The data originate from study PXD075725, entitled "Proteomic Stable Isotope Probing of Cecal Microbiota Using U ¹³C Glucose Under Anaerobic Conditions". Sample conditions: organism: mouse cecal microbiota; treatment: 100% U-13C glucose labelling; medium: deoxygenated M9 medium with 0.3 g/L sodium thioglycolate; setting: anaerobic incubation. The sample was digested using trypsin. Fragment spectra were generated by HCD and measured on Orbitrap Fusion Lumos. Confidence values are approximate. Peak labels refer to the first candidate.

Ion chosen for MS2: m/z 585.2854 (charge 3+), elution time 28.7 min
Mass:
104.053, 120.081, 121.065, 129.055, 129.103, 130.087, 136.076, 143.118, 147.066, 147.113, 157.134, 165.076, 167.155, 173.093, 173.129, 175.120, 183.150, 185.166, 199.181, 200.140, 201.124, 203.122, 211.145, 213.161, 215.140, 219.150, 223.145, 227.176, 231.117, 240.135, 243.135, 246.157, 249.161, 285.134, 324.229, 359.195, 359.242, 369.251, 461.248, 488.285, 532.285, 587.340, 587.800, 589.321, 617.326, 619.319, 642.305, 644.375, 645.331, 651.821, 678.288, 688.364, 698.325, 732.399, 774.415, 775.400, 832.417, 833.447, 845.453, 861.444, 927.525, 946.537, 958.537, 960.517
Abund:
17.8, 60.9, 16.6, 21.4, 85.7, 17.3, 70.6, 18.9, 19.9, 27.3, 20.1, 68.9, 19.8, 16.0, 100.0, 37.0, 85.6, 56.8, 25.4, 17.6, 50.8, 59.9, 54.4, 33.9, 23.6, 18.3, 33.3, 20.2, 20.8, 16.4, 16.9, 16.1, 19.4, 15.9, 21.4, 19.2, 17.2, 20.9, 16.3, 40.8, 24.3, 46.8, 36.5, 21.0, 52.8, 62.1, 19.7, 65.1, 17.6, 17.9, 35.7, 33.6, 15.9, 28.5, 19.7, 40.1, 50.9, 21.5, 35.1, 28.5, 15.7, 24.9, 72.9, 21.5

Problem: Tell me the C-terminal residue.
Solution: R, that is, arginine.

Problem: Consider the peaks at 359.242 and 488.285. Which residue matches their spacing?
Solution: The step is 129.043; glutamate (E) has residue mass 129.043 and matches it.

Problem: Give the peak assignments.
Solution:
104.05,M immonium
120.08,F immonium
175.12,y1
203.12,a2
231.12,b2
246.16,y2
359.24,y3
488.29,y4
617.33,y5
688.36,y6
775.40,y7
832.42,y8

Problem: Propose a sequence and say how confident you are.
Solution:
  MVEKFDTAGSAEEIAR 99%

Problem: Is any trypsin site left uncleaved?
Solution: 1 missed: after K4.

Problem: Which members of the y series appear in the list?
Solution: y1, y2, y3, y4, y5, y6, y7 and y8.

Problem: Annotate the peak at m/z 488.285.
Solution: Peak at m/z 488.285, assigned y4: the last 4 residues (EIAR), charge 1+.